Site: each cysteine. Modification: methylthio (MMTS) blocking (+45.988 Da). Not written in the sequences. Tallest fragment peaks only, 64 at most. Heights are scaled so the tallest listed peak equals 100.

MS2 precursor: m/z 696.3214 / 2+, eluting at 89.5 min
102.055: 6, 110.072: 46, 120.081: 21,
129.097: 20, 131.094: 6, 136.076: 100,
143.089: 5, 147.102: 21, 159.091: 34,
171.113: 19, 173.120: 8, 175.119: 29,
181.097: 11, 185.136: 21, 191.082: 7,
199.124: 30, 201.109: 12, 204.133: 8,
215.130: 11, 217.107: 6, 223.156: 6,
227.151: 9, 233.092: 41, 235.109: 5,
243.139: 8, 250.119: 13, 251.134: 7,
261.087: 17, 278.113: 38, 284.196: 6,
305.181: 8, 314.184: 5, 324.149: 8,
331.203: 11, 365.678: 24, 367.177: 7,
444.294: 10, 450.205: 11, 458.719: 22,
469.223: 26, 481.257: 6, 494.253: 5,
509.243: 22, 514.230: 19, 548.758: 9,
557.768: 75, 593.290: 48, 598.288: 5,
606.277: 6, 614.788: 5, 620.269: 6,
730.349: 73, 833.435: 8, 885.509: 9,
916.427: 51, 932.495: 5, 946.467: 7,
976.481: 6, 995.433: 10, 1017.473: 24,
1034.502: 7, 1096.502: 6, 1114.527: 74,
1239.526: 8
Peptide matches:
- YNPTWHCIVGR | 0.99
Modifications: only the fixed ones | Formula: C62H90N18O15S2 | Error: +0.6 ppm | Share of listed intensity explained: 61% | Bonds covered: 8 of 10 | Observed mass: 1390.628 Da | Residues whose order the peaks leave open: I8-G10
Annotated peaks: 110.072 Imm-H | 136.076 Imm-Y | 159.091 Imm-W | 175.119 y1 | 250.119 a2 | 261.087 b2-NH3 | 278.113 b2 | 314.184 y3-NH3 | 365.678 y6 2+ | 444.294 y4 | 450.205 y7-NH3 2+ | 458.719 y7 2+ | 509.243 y8 2+ | 548.758 y9-H2O 2+ | 557.768 y9 2+ | 593.290 y5 | 606.277 y10-NH3 2+ | 614.788 y10 2+ | 730.349 y6 | 916.427 y7 | 1017.473 y8 | 1114.527 y9

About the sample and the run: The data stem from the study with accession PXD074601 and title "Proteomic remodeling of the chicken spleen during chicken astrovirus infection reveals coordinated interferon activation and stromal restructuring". Taxonomy: Gallus gallus. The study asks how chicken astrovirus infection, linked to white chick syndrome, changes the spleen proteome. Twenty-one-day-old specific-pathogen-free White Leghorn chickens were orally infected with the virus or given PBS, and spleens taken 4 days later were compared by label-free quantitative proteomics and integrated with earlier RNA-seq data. Conditions of this sample: strain: specific-pathogen-free White Leghorn; material: spleen; time: 4 days post-infection. Proteolytic enzyme: trypsin. The measurements were made on Q Exactive.